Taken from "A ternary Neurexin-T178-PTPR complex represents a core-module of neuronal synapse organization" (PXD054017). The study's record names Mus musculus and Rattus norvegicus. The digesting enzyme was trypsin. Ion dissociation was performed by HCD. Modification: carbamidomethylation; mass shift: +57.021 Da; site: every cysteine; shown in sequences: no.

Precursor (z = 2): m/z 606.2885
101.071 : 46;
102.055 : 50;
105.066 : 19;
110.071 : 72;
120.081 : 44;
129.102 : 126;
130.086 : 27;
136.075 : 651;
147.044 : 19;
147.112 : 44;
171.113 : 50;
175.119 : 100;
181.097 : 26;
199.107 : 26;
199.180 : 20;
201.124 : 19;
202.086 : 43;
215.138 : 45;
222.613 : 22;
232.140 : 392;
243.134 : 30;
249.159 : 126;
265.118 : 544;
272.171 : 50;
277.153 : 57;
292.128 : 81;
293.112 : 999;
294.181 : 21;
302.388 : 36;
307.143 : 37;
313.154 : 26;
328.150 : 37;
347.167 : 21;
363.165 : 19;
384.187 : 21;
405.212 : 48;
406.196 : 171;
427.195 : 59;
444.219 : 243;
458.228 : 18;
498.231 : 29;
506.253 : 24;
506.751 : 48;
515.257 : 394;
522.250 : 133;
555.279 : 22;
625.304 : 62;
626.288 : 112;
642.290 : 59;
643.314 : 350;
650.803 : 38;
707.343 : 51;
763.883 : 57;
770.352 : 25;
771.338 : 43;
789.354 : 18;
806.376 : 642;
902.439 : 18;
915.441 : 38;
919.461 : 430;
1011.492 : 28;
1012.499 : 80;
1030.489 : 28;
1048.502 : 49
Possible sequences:
- YEIYQAPDGR [0.99]
PTMs: none
Molecular formula: C54H78N14O18
Theoretical neutral mass: 1210.5619 Da
Error: +0.5 ppm
Explained intensity: 80%
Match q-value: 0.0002
Precursor neutral mass: 1210.562 Da
Order taken from the database: none
Marked peaks: 293.11 -> b2, 136.08 -> imm(Y), 806.38 -> y7, 265.12 -> a2, 919.46 -> y8, 515.26 -> y5, 232.14 -> y2, 643.31 -> y6, 444.22 -> y4, 406.20 -> b3, 249.16 -> int IY-CO, 626.29 -> y6-NH3, 175.12 -> y1, 292.13 -> int YQ, 625.30 -> y6-H2O, 427.20 -> y4-NH3, 277.15 -> int IY, 102.06 -> imm(E), 1048.50 -> y9, 405.21 -> int IYQ, 101.07 -> imm(Q), 215.14 -> int EI-CO, 243.13 -> int EI, 498.23 -> y5-NH3, 1030.49 -> y9-H2O, 313.15 -> y6-H2O²⁺, 347.17 -> y3, 363.17 -> int YQA, 789.35 -> y7-NH3, 902.44 -> y8-NH3